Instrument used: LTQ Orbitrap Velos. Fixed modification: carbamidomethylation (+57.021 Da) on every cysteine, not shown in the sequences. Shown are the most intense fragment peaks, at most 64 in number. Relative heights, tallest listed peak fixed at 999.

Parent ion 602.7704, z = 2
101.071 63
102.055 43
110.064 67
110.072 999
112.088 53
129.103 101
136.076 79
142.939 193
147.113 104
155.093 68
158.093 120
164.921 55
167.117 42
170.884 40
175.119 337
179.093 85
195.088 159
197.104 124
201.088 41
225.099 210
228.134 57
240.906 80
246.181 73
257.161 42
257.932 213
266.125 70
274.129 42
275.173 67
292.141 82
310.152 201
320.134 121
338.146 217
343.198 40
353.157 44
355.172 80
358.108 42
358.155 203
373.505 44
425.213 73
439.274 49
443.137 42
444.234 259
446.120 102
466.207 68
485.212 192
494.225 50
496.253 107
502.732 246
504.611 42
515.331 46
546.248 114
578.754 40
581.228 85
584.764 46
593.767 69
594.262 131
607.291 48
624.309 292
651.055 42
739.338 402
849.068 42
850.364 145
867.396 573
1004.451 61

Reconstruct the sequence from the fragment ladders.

The precursor ion (m/z 602.7704, charge 2+) has a neutral mass of 1203.526 Da.

The y ladder begins at 19.018 (water plus a proton) and is read from the C-terminus:
y1 175.119: +156.101 = R
y3 425.213: +250.094 = a gap (could be S + Y, in either order)
y4 496.253: +71.040 = A
y5 624.309: +128.056 = Q
y6 739.338: +115.029 = D
y7 867.396: +128.058 = Q
y8 1004.451: +137.055 = H
Mass difference, last y ion to MH+: 200.08 = a gap (could be A + E, in either order)

Stepping through the b ions from the N-terminus, beginning from a proton (1.007):
b2 201.088: +200.081 = a gap (could be A + E, in either order)
b3 338.146: +137.058 = H
b4 466.207: +128.061 = Q
b5 581.228: +115.021 = D

Together the steps give {200.081}HQDQA{250.094}R, with each open stretch written as its mass.

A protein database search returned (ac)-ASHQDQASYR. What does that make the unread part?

- (ac)-AS: calculated 200.080, observed 200.081
- SY: calculated 250.095, observed 250.094
Peptide mass: 1203.527 Da (calculated).

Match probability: 99%
Annotated peaks: 101.071 -> Imm-Q, 110.072 -> Imm-H, 112.088 -> Imm-R-NH3, 136.076 -> Imm-Y, 158.093 -> y1-NH3, 175.119 -> y1, 197.104 -> internal SH-CO, 201.088 -> b2, 225.099 -> internal SH, 266.125 -> internal HQ, 310.152 -> a3, 320.134 -> b3-H2O, 338.146 -> b3, 353.157 -> internal SHQ, 425.213 -> y3, 466.207 -> b4, 494.225 -> y8-NH3(2+), 496.253 -> y4, 502.732 -> y8(2+), 546.248 -> y9(2+), 581.228 -> b5, 593.767 -> p-H2O(2+), 594.262 -> p-NH3(2+), 607.291 -> y5-NH3, 624.309 -> y5, 739.338 -> y6, 867.396 -> y7, 1004.451 -> y8